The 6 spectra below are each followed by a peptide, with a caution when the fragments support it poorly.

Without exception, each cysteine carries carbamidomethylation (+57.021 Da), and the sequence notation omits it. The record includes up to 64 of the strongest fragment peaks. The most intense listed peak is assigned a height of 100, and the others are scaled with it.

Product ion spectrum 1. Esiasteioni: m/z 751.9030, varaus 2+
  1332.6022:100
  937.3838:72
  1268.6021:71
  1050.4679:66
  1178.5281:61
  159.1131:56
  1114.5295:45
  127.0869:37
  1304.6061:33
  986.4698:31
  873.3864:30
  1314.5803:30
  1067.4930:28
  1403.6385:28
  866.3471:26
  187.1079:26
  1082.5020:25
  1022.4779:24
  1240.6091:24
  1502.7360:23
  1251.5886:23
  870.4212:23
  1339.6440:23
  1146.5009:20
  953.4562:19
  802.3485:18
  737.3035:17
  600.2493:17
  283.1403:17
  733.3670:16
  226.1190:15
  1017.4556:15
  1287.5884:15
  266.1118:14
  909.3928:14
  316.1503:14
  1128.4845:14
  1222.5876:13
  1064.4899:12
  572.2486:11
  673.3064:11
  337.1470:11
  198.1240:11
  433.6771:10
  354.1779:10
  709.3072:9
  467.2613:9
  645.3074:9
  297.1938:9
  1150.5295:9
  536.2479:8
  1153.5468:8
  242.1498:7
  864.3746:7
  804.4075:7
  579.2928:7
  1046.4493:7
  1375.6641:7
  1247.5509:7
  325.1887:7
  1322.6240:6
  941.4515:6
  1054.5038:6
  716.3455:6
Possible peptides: no peptide assigned

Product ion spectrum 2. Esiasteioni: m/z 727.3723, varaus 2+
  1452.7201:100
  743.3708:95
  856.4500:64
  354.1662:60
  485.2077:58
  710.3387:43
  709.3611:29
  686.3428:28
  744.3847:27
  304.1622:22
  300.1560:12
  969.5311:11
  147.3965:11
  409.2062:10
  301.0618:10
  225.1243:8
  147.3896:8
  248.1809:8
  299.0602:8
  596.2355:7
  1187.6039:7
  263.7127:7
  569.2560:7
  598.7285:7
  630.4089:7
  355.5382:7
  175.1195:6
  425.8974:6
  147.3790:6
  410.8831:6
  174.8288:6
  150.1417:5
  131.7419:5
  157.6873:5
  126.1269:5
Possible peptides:
1. [Glu->pyro-Glu]-EIEMLLGPVADER [75%]
What each peak is:
175.1195	y1
304.1622	y2
686.3428	y6
743.3708	y7
856.4500	y8
969.5311	y9
225.1243	b2
354.1662	b3
485.2077	b4

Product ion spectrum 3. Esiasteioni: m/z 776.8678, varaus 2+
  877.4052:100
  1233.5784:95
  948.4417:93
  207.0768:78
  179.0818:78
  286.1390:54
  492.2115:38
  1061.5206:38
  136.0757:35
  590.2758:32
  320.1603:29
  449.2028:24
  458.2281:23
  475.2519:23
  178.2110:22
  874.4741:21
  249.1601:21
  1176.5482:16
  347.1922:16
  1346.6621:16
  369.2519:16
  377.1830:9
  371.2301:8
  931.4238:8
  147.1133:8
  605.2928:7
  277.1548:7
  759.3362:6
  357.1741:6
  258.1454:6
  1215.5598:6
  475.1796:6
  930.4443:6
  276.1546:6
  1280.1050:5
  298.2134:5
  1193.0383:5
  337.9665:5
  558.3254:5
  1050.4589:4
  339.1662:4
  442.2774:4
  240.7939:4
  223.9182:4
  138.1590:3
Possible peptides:
1. [Carbamyl]-YLGDLATWDQAEK [90%]
Mods: carbamylation on the N-terminus; Precursor mass error: +0.3 ppm; Matched intensity: 83%; Bonds covered: 11 of 12; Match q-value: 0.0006; Stretches of unproven order: T7-W8
What each peak is:
147.1133	y1
276.1546	y2
347.1922	y3
475.2519	y4
590.2758	y5
877.4052	y7
948.4417	y8
1061.5206	y9
1176.5482	y10
1233.5784	y11
1346.6621	y12
207.0768	b1
320.1603	b2
377.1830	b3
492.2115	b4
605.2928	b5
258.1454	y2-H2O
458.2281	y4-NH3
759.3362	y6-NH3
930.4443	y8-H2O
931.4238	y8-NH3
1215.5598	y11-H2O
179.0818	a1
286.1390	internal LGD
357.1741	internal GDLA
136.0757	Y immonium

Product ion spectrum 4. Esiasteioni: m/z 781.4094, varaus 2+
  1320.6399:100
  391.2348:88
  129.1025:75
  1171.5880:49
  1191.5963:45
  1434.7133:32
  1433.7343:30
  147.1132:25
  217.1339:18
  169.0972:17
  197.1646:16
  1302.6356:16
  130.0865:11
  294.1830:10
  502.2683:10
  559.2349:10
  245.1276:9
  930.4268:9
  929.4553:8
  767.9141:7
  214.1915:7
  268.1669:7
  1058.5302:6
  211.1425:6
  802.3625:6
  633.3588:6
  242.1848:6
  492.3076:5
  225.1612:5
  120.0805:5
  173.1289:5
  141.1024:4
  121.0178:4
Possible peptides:
1. KLDEAAN[Deamidated]EISVPFK [75%]
What each peak is:
147.1132	y1
294.1830	y2
391.2348	y3
1320.6399	y12
1433.7343	y13
242.1848	b2
1171.5880	b11
129.1025	y1-H2O
130.0865	y1-NH3
1302.6356	y12-H2O
225.1612	b2-NH3
214.1915	a2
217.1339	internal PF-CO
245.1276	internal PF
120.0805	F immonium

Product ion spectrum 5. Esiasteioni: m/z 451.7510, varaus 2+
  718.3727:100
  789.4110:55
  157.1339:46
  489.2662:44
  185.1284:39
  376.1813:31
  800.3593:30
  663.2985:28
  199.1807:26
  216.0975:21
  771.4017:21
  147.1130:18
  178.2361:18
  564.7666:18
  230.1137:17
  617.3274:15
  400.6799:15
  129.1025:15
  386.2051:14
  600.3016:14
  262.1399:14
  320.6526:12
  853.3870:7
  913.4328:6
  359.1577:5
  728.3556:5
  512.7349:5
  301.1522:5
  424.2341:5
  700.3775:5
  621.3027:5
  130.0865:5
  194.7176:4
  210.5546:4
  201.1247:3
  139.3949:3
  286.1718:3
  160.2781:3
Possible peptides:
1. LATQLNDK [99%]
Mods: none; Precursor mass error: +0.6 ppm; Matched intensity: 67%; Bonds covered: 7 of 7; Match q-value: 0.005; Stretches of unproven order: none
What each peak is:
147.1130	y1
262.1399	y2
376.1813	y3
489.2662	y4
617.3274	y5
718.3727	y6
789.4110	y7
185.1284	b2
129.1025	y1-H2O
130.0865	y1-NH3
359.1577	y3-NH3
600.3016	y5-NH3
771.4017	y7-H2O
386.2051	y7-H2O(2+)
157.1339	a2
230.1137	internal TQ
301.1522	internal ATQ

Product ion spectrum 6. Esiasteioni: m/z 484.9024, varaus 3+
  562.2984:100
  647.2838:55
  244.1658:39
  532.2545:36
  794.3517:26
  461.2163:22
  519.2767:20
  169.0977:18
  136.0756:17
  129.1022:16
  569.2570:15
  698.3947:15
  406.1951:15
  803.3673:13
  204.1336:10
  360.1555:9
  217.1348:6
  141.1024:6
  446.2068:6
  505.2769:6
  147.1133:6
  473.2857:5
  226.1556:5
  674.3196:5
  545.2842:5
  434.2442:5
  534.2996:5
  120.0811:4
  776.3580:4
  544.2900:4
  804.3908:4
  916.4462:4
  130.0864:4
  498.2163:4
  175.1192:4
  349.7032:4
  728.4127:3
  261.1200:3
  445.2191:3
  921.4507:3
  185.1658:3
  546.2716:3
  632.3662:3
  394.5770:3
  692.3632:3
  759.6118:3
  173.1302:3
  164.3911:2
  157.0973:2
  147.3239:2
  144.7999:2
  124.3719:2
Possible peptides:
1. KYAAAGPFDAGCPK [99%]
Mods: only the fixed ones; Precursor mass error: -0.9 ppm; Matched intensity: 64%; Bonds covered: 9 of 13; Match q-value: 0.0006; Stretches of unproven order: K1-A4, G11-C12
What each peak is:
147.1133	y1
244.1658	y2
461.2163	y4
532.2545	y5
647.2838	y6
794.3517	y7
446.2068	y8(2+)
434.2442	b4
505.2769	b5
562.2984	b6
921.4507	b9
129.1022	y1-H2O
130.0864	y1-NH3
226.1556	y2-H2O
544.2900	b6-H2O
360.1555	internal PFD
120.0811	F immonium
136.0756	Y immonium

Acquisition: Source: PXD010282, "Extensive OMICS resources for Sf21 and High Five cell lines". Organisms in this study: Spodoptera frugiperda and Trichoplusia ni. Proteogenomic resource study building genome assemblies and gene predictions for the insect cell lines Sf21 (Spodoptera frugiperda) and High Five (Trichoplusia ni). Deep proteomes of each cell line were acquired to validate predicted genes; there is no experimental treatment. Digested with trypsin. Fragments with a clear isotope pattern were recalculated as singly charged ions.